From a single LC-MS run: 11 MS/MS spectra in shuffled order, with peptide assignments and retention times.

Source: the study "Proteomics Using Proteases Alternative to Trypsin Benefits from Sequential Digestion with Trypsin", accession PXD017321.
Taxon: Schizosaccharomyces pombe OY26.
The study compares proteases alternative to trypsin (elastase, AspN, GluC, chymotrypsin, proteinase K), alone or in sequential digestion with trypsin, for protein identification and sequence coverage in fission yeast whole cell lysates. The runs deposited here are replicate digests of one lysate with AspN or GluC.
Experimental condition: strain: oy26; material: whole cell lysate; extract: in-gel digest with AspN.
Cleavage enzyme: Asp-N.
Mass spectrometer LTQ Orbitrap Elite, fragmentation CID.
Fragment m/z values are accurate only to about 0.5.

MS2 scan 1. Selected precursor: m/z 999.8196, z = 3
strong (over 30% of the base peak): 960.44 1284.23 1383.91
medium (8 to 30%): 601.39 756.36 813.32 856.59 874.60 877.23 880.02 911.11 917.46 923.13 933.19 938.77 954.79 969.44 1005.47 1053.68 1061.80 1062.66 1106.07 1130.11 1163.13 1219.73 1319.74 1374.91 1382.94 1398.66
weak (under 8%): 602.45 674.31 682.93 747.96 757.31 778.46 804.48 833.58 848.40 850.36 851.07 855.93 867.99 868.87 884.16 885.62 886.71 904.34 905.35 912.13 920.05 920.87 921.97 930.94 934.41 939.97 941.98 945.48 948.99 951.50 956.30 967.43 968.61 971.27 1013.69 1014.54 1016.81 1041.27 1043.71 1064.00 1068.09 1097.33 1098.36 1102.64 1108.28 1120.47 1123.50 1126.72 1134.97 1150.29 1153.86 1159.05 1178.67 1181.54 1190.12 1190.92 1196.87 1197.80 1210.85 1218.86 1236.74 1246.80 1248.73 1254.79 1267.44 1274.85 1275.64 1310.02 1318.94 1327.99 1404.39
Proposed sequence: DTKNRYC[+57.0215]GQLQM[+15.9949]IQEQISNLEAQIT (99%)
Peak identities:
674.31	y6+
778.46	b6+
1123.50	b9+
756.36	b12++
877.23	b14++
1005.47	b16++
880.02	b22+++
960.44	b24+++
813.32	b20+++ or b13++
RT (min): 111.2

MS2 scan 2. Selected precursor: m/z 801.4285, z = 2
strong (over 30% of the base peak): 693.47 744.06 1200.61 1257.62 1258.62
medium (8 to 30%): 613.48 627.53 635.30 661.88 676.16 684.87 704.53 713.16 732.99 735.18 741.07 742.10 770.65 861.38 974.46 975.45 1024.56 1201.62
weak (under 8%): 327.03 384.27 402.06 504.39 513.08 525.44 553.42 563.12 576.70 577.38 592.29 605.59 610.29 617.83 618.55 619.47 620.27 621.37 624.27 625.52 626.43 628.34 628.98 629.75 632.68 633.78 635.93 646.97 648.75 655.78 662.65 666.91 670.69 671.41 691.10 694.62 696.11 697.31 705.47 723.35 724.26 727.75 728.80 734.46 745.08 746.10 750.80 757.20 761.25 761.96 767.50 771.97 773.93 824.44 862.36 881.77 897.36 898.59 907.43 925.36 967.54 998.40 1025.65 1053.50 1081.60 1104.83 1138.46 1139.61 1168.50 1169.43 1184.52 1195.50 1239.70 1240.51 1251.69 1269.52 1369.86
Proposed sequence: DTKGPEIRTGLTVGGT (99%)
Peak identities:
861.38	y9+
974.46	y10+
1200.61	y12+
1257.62	y13+
693.47	y14++
744.06	y15++
402.06	b4+
897.36	b8+
998.40	b9+
1168.50	b11+
1269.52	b12+
635.30	b12++
742.10	b15++
327.03	b3-H2O+
610.29	b6-H2O+
723.35	b7-H2O+
724.26	b7-NH3+
732.99	b15-H2O++
713.16	a7+ or b14++
862.36	y9+ iso1
975.45	y10+ iso1
1169.43	b11+ iso1
1201.62	y12+ iso1
1258.62	y13+ iso1
RT (min): 64.7

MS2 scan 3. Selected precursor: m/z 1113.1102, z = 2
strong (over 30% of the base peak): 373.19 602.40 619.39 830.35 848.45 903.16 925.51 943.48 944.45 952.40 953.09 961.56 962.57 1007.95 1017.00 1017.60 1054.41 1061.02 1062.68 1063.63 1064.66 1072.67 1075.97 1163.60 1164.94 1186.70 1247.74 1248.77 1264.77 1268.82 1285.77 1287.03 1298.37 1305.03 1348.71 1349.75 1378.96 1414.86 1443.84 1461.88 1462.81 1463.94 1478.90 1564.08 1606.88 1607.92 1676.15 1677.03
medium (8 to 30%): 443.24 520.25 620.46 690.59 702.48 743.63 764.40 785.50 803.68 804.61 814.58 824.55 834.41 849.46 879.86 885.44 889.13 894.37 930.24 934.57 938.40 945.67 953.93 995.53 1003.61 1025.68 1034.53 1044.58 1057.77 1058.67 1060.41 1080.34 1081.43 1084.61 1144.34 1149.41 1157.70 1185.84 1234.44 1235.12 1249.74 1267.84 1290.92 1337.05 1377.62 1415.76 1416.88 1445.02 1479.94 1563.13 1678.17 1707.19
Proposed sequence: MQIFVKTLTGKTITLEVESS (99%)
Peak identities:
764.40	y7+
1163.60	y11+
1264.77	y12+
1377.62	y13+
1478.90	y14+
1606.88	y15+
373.19	b3+
520.25	b4+
619.39	b5+
848.45	b7+
961.56	b8+
1062.68	b9+
1247.74	b11+
1348.71	b12+
1461.88	b13+
1676.15	b15+
903.16	b16++
1044.58	b9-H2O+
1443.84	b13-H2O+
1034.53	a9+
620.46	b5+ iso1
849.46	b7+ iso1
962.57	b8+ iso1
1063.63	b9+ iso1
1248.77	b11+ iso1
1349.75	b12+ iso1
1445.02	b13-H2O+ iso1
1462.81	b13+ iso1
1479.94	y14+ iso1
1607.92	y15+ iso1
1677.03	b15+ iso1
RT (min): 99.0

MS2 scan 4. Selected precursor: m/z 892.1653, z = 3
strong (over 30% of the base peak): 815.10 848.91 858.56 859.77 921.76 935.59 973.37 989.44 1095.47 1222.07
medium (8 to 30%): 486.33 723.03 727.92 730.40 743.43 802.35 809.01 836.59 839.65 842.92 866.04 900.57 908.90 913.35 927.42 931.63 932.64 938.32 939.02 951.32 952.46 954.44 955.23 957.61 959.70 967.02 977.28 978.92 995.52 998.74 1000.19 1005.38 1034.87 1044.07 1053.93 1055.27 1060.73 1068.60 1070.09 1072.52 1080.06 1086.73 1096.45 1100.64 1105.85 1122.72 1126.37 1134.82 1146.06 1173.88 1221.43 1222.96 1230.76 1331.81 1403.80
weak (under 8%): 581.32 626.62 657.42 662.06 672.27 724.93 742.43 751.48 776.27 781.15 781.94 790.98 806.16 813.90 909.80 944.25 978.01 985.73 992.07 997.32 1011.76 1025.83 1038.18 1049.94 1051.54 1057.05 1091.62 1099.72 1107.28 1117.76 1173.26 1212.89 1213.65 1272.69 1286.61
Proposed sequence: DQTIKAKNFIIATGSEVKPFPGVTI (99%)
Peak identities:
486.33	y5+
730.40	y7+
858.56	y8+
957.61	y9+
1086.73	y10+
1173.88	y11+
1230.76	y12+
1331.81	y13+
657.42	b6+
1272.69	b11+
723.03	b13++
751.48	b14++
859.77	b16++
908.90	b17++
973.37	b18++
1095.47	b20++
1222.07	b23++
848.91	b24+++
1068.60	y10-H2O+
1134.82	b21-H2O++
815.10	y16++ or b23+++
RT (min): 96.5

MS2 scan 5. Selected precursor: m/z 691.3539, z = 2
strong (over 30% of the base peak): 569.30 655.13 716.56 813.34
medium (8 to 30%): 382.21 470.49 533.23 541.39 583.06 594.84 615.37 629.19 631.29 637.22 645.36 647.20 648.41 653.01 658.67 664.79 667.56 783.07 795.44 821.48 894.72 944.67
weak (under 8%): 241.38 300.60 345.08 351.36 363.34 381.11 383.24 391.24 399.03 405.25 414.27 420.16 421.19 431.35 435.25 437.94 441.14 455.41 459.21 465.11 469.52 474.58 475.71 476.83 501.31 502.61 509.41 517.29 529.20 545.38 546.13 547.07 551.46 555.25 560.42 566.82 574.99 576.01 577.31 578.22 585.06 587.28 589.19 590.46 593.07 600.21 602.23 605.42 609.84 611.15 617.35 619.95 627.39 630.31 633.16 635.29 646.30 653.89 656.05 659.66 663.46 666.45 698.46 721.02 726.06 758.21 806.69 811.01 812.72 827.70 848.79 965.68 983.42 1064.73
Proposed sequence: DAIVAVFDLGGGTF (99%)
Peak identities:
666.45	y7+
813.34	y8+
470.49	b5+
569.30	b6+
716.56	b7+
944.67	b9+
363.34	y4-H2O+
648.41	y7-H2O+
795.44	y8-H2O+
965.68	y10-H2O+
1064.73	y11-H2O+
698.46	b7-H2O+
541.39	a6+
RT (min): 132.2

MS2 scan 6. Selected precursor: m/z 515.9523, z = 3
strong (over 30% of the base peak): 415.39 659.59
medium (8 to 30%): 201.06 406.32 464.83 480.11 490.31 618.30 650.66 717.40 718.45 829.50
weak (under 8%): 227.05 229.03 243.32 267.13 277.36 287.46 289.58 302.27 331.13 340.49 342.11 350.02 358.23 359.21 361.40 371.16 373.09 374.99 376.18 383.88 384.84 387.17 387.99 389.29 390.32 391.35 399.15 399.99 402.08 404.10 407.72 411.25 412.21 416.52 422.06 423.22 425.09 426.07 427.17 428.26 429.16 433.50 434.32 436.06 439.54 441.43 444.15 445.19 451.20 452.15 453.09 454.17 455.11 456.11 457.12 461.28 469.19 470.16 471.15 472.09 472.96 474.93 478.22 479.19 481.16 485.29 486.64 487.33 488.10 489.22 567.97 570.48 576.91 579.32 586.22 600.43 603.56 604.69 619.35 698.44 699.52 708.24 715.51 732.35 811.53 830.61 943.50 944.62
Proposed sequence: DLFEIVPELTEKL (99%)
Peak identities:
389.29	y3+
490.31	y4+
732.35	y6+
829.50	y7+
415.39	y7++
464.83	y8++
659.59	y11++
376.18	b3+
618.30	b5+
717.40	b6+
943.50	b8+
406.32	y7-H2O++
650.66	y11-H2O++
201.06	a2+
619.35	b5+ iso1
718.45	b6+ iso1
830.61	y7+ iso1
944.62	b8+ iso1
RT (min): 127.5

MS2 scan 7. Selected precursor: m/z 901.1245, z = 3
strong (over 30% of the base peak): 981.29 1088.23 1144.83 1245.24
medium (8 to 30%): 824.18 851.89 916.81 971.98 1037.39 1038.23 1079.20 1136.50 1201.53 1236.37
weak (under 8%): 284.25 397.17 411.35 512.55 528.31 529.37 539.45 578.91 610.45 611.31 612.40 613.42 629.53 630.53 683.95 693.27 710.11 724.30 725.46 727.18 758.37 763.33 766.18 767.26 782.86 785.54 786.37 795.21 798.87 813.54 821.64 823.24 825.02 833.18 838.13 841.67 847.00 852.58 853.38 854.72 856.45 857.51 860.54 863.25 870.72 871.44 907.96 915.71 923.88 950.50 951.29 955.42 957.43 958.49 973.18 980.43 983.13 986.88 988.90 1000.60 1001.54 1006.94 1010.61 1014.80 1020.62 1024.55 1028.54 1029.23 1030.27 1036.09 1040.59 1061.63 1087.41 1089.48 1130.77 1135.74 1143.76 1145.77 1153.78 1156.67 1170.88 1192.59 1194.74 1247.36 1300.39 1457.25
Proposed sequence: DVSLLTIEEGIFEVKATAGDTHLGGE (99%)
Peak identities:
613.42	y6+
856.45	y9+
957.43	y10+
1156.67	y12+
851.89	y17++
1037.39	y20++
528.31	b5+
871.44	b8+
1000.60	b9+
824.18	y24-H2O+++ or y24-NH3+++
857.51	y9+ iso1
958.49	y10+ iso1
1001.54	b9+ iso1
RT (min): 121.5

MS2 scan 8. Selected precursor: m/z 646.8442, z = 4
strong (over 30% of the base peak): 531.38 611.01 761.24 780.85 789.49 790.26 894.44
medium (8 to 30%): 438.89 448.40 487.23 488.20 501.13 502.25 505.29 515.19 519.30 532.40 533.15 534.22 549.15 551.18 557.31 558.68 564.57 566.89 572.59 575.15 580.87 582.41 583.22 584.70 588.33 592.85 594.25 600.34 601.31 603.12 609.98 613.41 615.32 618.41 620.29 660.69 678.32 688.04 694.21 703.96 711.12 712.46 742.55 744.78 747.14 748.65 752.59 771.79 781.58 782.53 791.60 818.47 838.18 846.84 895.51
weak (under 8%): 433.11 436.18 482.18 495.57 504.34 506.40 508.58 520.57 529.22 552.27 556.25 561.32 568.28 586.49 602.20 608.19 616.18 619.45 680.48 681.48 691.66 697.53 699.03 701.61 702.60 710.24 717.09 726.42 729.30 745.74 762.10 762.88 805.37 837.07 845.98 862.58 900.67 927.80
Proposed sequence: DLKMSATFIGNSTSIQEIFRRLG (99%)
Peak identities:
703.96	y12++
789.49	y14++
575.15	b5+
894.44	b8+
761.24	y13++ or y6+
895.51	b8+ iso1
RT (min): 109.5

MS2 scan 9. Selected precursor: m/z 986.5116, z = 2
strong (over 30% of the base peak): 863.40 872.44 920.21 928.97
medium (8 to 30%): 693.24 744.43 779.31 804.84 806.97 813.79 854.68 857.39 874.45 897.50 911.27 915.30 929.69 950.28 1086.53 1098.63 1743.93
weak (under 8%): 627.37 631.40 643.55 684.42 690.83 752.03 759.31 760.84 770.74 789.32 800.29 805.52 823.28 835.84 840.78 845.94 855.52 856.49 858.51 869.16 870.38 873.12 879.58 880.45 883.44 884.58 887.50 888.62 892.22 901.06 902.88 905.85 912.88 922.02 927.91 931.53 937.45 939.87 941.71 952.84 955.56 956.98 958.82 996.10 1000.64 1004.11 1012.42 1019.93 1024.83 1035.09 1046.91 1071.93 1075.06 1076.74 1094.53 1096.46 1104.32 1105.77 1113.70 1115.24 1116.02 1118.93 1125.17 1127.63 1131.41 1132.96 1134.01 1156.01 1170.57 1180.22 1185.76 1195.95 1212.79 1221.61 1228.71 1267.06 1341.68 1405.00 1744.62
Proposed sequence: DVSAEEIIKLNEDTSVLP (98%)
Peak identities:
631.40	y6+
874.45	y8+
1228.71	y11+
744.43	b7+
1098.63	b10+
1212.79	b11+
1341.68	b12+
1743.93	b16+
872.44	b16++
857.39	b8+ or y8-NH3+
920.21	y17-H2O++ or b17-H2O++
928.97	y17++ or b17++
RT (min): 109.4

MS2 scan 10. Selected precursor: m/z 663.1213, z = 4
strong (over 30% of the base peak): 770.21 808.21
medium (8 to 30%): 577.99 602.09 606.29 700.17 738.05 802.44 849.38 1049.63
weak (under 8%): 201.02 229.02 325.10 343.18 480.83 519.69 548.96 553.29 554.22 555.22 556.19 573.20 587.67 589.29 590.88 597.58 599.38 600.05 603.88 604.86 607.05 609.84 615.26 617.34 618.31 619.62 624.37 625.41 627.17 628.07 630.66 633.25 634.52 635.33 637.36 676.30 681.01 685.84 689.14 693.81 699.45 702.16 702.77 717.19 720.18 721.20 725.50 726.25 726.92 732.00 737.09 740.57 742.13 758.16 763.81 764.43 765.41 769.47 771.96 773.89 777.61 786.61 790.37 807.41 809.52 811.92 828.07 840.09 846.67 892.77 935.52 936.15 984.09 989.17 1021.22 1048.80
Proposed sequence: DINPIGGISKTDLKSFLRYAKEAL (99%)
Peak identities:
720.18	y12++
828.07	y14++
681.01	y18+++
700.17	y19+++
808.21	y22+++
229.02	b2+
606.29	b12++
726.92	b14++
849.38	b9-H2O+
201.02	a2+
770.21	b15++ or y21+++
RT (min): 104.6

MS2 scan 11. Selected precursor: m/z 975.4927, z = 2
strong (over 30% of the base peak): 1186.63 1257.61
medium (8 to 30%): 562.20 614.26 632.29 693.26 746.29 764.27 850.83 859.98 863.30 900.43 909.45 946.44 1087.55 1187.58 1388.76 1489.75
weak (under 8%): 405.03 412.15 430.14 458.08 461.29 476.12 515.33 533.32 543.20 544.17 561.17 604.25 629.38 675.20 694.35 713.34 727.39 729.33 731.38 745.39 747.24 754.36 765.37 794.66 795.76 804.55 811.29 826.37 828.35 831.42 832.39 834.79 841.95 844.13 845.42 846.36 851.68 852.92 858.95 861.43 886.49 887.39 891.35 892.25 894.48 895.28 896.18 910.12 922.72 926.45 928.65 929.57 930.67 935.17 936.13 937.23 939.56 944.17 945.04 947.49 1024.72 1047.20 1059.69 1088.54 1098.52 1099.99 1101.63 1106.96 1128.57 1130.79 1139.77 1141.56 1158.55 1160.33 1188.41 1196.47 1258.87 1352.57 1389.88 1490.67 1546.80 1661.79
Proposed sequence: DILQQRGYLVAMTGDGVN (99%)
Peak identities:
461.29	y5+
562.20	y6+
693.26	y7+
764.27	y8+
863.30	y9+
1196.47	y12+
861.43	y16++
754.36	b6+
811.29	b7+
1087.55	b9+
1186.63	b10+
1257.61	b11+
1388.76	b12+
1489.75	b13+
1546.80	b14+
1661.79	b15+
859.98	b16++
675.20	y7-H2O+
746.29	y8-H2O+
845.42	y9-H2O+
846.36	y9-NH3+
900.43	b17-H2O++
946.44	a8+
694.35	y7+ iso1
765.37	y8+ iso1
1088.54	b9+ iso1
1187.58	b10+ iso1
1389.88	b12+ iso1
1490.67	b13+ iso1
RT (min): 97.0